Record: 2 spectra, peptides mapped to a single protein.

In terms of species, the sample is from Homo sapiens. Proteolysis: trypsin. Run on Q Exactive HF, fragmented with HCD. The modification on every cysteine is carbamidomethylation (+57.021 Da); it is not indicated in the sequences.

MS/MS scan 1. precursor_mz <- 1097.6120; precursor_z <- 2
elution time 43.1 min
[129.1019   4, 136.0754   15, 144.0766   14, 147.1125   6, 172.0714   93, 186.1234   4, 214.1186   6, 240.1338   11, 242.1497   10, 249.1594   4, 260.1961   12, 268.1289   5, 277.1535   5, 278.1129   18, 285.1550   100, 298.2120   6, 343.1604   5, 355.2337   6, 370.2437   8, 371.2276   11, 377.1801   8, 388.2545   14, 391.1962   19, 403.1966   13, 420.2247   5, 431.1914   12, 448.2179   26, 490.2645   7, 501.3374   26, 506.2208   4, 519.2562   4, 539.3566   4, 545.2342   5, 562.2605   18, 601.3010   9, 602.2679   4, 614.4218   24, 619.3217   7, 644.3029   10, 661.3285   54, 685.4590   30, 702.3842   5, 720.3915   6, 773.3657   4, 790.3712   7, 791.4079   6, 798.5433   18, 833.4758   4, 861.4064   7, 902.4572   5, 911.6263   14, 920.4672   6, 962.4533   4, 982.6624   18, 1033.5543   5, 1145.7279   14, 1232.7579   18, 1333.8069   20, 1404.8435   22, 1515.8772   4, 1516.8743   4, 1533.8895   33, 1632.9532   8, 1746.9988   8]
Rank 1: (carb)-QLYNVEATSYALLALLQLK
Estimated confidence: 90%
Peak identities:
m/z 147.1125: y1+
m/z 260.1961: y2+
m/z 388.2545: y3+
m/z 501.3374: y4+
m/z 614.4218: y5+
m/z 685.4590: y6+
m/z 798.5433: y7+
m/z 911.6263: y8+
m/z 982.6624: y9+
m/z 1145.7279: y10+
m/z 1232.7579: y11+
m/z 1333.8069: y12+
m/z 1404.8435: y13+
m/z 1533.8895: y14+
m/z 1632.9532: y15+
m/z 1746.9988: y16+
m/z 172.0714: b1+
m/z 285.1550: b2+
m/z 448.2179: b3+
m/z 562.2605: b4+
m/z 661.3285: b5+
m/z 790.3712: b6+
m/z 861.4064: b7+
m/z 962.4533: b8+
m/z 129.1019: y1-H2O+
m/z 370.2437: y3-H2O+
m/z 371.2276: y3-NH3+
m/z 1515.8772: y14-H2O+
m/z 268.1289: b2-NH3+
m/z 431.1914: b3-NH3+
m/z 545.2342: b4-NH3+
m/z 644.3029: b5-NH3+
m/z 144.0766: a1+
m/z 420.2247: a3+
m/z 186.1234: int(NV-CO)
m/z 214.1186: int(NV)
m/z 242.1497: int(LQ)
m/z 249.1594: int(LY-CO)
m/z 277.1535: int(LY)
m/z 278.1129: int(YN)
m/z 298.2120: int(ALL)
m/z 343.1604: int(NVE)
m/z 355.2337: int(LLQ)
m/z 377.1801: int(YNV)
m/z 391.1962: int(LYN)
m/z 490.2645: int(LYNV)
m/z 506.2208: int(YNVE)
m/z 136.0754: imm Y
m/z 1516.8743: y14-H2O+ iso1

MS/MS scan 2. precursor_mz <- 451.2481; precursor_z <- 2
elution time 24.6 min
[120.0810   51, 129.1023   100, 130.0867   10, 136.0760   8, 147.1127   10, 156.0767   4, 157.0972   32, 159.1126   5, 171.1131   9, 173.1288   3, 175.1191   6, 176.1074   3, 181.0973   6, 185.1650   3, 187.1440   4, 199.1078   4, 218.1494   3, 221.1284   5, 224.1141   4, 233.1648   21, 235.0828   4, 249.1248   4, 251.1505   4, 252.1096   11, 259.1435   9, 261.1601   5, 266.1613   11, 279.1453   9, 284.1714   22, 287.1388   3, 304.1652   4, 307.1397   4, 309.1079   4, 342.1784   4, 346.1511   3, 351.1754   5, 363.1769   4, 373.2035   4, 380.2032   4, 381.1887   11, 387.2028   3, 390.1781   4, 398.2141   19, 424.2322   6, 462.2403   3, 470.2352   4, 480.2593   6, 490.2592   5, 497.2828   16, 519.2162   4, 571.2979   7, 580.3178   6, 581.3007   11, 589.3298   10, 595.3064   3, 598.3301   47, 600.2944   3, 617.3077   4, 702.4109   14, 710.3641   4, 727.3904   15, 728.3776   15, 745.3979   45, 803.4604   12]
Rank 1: (carb)-IFTVNHK
Estimated confidence: 85%
Peak identities:
m/z 147.1127: y1+
m/z 284.1714: y2+
m/z 398.2141: y3+
m/z 497.2828: y4+
m/z 598.3301: y5+
m/z 745.3979: y6+
m/z 373.2035: y6++
m/z 157.0972: b1+
m/z 304.1652: b2+
m/z 130.0867: y1-NH3+
m/z 266.1613: y2-H2O+
m/z 380.2032: y3-H2O+
m/z 381.1887: y3-NH3+
m/z 480.2593: y4-NH3+
m/z 580.3178: y5-H2O+
m/z 581.3007: y5-NH3+
m/z 727.3904: y6-H2O+
m/z 728.3776: y6-NH3+
m/z 387.2028: b3-H2O+
m/z 129.1023: a1+
m/z 221.1284: int(FT-CO)
m/z 224.1141: int(NH-CO)
m/z 249.1248: int(FT)
m/z 252.1096: int(NH)
m/z 351.1754: int(VNH)
m/z 120.0810: imm F

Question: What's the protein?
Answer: Complement C3 (C3, P01024).